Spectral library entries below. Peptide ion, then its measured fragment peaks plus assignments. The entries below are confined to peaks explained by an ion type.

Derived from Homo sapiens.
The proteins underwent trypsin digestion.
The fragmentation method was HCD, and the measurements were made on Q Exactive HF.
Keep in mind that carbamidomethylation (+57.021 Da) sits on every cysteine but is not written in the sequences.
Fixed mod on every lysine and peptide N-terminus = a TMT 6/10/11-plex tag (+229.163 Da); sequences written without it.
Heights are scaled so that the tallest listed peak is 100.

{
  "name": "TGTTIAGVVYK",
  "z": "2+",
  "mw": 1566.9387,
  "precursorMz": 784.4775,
  "mass_to_charge": [136.08, 230.17, 303.22, 331.22, 376.28, 489.29, 539.34, 562.34, 590.33, 638.41, 675.42, 703.42, 774.46, 794.50, 831.48, 865.53, 902.55, 930.55, 1029.61],
  "rel_int": [7, 100, 6, 7, 35, 10, 21, 5, 19, 11, 8, 12, 13, 10, 22, 13, 6, 15, 5],
  "label": ["imm(Y)", "intact tag", "a_1", "b_1", "y_1", "b_3", "y_2", "a_4", "b_4", "y_3", "a_5", "b_5", "b_6", "y_5", "b_7", "y_6", "a_8", "b_8", "b_9"]
}
Estimated confidence: 99%